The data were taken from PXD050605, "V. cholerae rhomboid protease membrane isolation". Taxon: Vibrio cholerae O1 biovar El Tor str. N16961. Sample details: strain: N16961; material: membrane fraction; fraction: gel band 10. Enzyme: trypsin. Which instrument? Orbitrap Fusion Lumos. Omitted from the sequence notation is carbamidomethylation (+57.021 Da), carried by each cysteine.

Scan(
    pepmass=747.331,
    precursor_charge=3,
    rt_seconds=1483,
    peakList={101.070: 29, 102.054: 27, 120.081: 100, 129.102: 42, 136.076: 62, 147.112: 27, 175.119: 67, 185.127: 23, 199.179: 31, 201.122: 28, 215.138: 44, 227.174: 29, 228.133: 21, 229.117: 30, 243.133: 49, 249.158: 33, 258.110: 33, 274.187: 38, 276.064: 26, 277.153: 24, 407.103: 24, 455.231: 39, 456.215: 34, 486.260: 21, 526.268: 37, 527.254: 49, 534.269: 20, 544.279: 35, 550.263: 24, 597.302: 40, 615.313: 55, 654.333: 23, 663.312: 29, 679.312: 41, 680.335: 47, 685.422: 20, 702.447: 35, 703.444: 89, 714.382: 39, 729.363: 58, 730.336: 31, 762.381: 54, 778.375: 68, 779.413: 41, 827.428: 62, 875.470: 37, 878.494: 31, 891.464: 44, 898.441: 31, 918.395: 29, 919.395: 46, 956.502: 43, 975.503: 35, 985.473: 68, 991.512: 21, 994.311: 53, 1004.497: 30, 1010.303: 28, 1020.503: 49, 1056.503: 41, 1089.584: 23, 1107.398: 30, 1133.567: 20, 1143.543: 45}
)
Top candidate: CDMVDDEELLELVEM(ox)EVR
P(correct): 99%
Other contenders: none
Mods: oxidation on M15 | Formula: C91H150N22O37S3 | Theoretical neutral mass: 2238.9694 Da | Matched intensity: 25% | Bond coverage: 11 of 17 | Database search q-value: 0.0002 | Precursor neutral mass: 2238.971 Da
Assignments:
778.375: y6+
175.119: y1+
615.313: y5-CH4SO+
994.311: b8+
1020.503: y8+
891.464: y7+
956.502: y8-CH4SO+
679.312: y5+
714.382: y6-CH4SO+
274.187: y2+
1107.398: b9+
102.054: E immonium
276.064: b2+
407.103: b3+
550.263: y4+
Another precursor seems to contribute: FGFSASAFGGVEYR/2 at m/z 747.86, with y6+ 680.335, y8+ 898.441, y9+ 985.473, y10+ 1056.503, y11+ 1143.543